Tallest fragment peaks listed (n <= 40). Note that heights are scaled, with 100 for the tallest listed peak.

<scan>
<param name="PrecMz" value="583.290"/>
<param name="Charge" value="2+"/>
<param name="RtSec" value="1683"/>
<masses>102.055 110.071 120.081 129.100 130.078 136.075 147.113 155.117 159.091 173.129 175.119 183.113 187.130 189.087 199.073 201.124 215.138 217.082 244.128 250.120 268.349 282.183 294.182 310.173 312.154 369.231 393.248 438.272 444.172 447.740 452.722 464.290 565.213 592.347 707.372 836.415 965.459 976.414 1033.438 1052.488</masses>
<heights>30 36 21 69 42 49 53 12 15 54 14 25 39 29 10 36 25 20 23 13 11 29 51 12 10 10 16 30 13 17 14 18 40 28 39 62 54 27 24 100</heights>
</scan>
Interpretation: LSEEDQAVFK, almost certain, 99%
Mods: none
Calculated mass: 1164.5663 Da
Share of listed intensity explained: 55%
Bond coverage: 9 of 9
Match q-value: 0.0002
Residues whose order the peaks leave open: none
Peak assignments:
y1: 147.113
y2: 294.182
y3: 393.248
y4: 464.290
y5: 592.347
y6: 707.372
y7: 836.415
y8: 965.459
y9: 1052.488
b2: 201.124
b2-H2O: 183.113
b3-H2O: 312.154
a2: 173.129
SE-CO internal: 189.087
SE-H2O internal: 199.073
SE internal: 217.082
EDQA internal: 444.172
imm. E: 102.055
imm. F: 120.081

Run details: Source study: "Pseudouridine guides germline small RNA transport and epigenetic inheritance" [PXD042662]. The sample was sourced from Arabidopsis thaliana. The study asks whether pseudouridine marks inherited germline small RNAs in Arabidopsis and mouse. This proteomics part immunoprecipitates GFP-tagged NHP2, a cofactor of the pseudouridine synthase DKC1, from Arabidopsis plants and compares it with control immunoprecipitations from wild-type Col-0 plants to find interacting proteins such as Argonautes. The sample: extract: anti-GFP immunoprecipitation. Proteolytic enzyme: trypsin. Instrument used: Orbitrap Exploris 480.